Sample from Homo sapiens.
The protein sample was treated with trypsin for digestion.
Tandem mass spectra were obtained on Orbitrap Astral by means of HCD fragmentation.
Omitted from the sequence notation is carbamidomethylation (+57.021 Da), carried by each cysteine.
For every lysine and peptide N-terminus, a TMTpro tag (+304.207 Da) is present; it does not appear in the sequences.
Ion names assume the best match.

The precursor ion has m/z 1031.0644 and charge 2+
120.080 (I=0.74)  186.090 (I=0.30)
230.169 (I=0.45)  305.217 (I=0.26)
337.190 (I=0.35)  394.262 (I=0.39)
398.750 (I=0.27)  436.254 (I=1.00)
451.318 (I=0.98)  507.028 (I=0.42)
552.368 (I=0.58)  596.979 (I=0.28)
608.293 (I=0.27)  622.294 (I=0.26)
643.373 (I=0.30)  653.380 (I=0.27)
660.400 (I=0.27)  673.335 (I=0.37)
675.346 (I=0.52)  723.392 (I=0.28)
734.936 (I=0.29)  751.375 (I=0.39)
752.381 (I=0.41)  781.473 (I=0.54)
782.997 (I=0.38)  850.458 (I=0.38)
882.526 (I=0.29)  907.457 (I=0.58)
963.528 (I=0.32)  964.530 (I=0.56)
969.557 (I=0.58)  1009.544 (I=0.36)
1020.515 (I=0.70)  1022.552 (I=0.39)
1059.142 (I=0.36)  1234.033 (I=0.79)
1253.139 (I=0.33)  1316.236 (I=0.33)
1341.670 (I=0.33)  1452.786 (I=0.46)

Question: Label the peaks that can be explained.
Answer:
| m/z | ion |
|---|---|
| 451.318 | y1 |
| 552.368 | y2 |
| 781.473 | y4 |
| 882.526 | y5 |
| 969.557 | y6 |
| 436.254 | b1 |
| 751.375 | b3 |
| 963.528 | b5 |
| 723.392 | a3 |
| 1022.552 | precursor-NH3++ |

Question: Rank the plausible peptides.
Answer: MWEVLESTTQTK
Match probability: 99%

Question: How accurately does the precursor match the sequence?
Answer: m/z calculated: 1031.0627. Resulting error: +1.6 ppm.

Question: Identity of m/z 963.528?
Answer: The signal at m/z 963.528 corresponds to b5, namely the first 5 residues (MWEVL), charge 1+.

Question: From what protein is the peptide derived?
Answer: Spectrin beta chain, non-erythrocytic 1 (SPTBN1, Q01082), residues 1361 to 1372.